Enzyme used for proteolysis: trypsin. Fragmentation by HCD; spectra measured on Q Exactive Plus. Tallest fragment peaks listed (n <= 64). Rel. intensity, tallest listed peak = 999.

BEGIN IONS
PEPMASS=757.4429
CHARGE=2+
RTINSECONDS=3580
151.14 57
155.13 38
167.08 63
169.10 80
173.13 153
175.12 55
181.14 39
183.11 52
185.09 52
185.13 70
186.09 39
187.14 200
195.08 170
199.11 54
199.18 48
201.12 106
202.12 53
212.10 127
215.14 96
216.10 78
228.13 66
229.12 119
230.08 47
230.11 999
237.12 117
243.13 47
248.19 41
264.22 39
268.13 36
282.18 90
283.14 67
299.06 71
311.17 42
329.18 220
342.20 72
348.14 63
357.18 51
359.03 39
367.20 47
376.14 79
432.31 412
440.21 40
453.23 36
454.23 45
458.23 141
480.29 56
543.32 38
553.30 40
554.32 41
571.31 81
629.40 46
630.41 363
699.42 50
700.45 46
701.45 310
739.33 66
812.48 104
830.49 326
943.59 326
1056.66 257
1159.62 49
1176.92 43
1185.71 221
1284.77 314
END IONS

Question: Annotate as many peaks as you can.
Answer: b2 = 230.11 | y4 = 432.31 | y6 = 630.41 | y9 = 943.59 | y8 = 830.49 | y12 = 1284.77 | y7 = 701.45 | y10 = 1056.66 | y11 = 1185.71 | b3 = 329.18 | b4 = 458.23 | b2-18 = 212.10 | int(VE) = 229.12 | int(VE-28) = 201.12 | y8-18 = 812.48 | int(EL-28) = 215.14 | int(PAL) = 282.18 | b5 = 571.31 | int(AP) = 169.10 | int(VEL) = 342.20 | int(AL) = 185.13 | int(QV) = 228.13 | y1 = 151.14 | int(PT) = 199.11 | a2 = 202.12 | int(QVE) = 357.18 | int(APTP) = 367.20 | int(EL) = 243.13 | b3-18 = 311.17 | b5-18 = 553.30 | b4-18 = 440.21 | y2 = 264.22

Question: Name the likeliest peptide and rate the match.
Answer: TQVELLEAPTPALK(+4) - almost certain, 99%

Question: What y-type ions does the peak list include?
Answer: y1, y2, y4, y6, y7, y8, y9, y10, y11 and y12.

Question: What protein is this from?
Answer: Glycogen [starch] synthase, muscle (GYS1, P13807), residues 75 to 88.

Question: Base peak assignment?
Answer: Assignment for m/z 230.11: b2, i.e. the first 2 residues (TQ), charge 1+.